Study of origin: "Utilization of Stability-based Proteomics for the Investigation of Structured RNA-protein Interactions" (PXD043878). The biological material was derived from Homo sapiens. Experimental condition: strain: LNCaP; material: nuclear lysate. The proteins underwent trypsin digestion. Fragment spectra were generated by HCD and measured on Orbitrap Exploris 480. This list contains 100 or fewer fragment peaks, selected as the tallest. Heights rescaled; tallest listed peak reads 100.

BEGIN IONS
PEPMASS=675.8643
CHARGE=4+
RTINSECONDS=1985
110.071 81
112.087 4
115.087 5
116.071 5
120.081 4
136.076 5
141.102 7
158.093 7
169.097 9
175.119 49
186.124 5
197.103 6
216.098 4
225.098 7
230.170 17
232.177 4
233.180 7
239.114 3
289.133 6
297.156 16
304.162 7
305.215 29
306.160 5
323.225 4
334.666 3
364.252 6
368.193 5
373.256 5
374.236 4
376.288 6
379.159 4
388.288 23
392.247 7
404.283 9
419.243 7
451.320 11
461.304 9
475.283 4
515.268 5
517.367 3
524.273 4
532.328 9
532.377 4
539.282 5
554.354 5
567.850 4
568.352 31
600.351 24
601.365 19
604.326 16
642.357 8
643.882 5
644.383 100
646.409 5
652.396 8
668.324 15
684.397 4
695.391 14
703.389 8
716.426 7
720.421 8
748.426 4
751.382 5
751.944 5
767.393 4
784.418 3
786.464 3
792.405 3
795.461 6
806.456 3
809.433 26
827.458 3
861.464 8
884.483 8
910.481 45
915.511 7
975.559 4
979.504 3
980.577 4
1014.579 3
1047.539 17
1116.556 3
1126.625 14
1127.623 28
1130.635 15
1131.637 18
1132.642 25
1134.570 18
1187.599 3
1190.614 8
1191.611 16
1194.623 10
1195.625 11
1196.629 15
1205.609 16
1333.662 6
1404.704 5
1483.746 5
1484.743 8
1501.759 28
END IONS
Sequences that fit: {"[TMTpro]-SM[Oxidation]EVK[TMTpro]PAQASHTNYLLMR": 0.99}
Modified residues: a TMTpro tag on the N-terminus, oxidation on M2 and a TMTpro tag on K5
Calculated mass: 2699.4384 Da
Error: -3.8 ppm
Explained intensity: 52%
Order not fixed by the main ion series: none
Fragment ions:
110.071 → imm H
112.087 → imm R-NH3
136.076 → imm Y
141.102 → int(PA-CO)
158.093 → y1-NH3
169.097 → int(PA)
175.119 → y1
197.103 → int(SH-CO)
216.098 → int(TN)
225.098 → int(SH)
239.114 → int(HT)
289.133 → y2-NH3
297.156 → int(PAQ)
305.215 → cleaved tag
306.160 → y2
364.252 → a1
368.193 → int(PAQA)
379.159 → int(TNY)
392.247 → b1
419.243 → y3
475.283 → b2-CH4SO
515.268 → y8-H2O²⁺
524.273 → y8²⁺
532.328 → y4
532.377 → int(VK[TMTpro])
539.282 → b2
600.351 → b5²⁺
604.326 → b3-CH4SO
668.324 → b3
684.397 → b7²⁺
695.391 → y5
703.389 → b4-CH4SO
748.426 → b8²⁺
751.382 → y13²⁺
767.393 → b4
792.405 → y6-NH3
809.433 → y6
827.458 → b10²⁺
910.481 → y7
1047.539 → y8
1116.556 → y9-H2O
1134.570 → y9
1187.599 → y10-H2O
1205.609 → y10
1333.662 → y11
1404.704 → y12
1483.746 → y13-H2O
1484.743 → y13-NH3
1501.759 → y13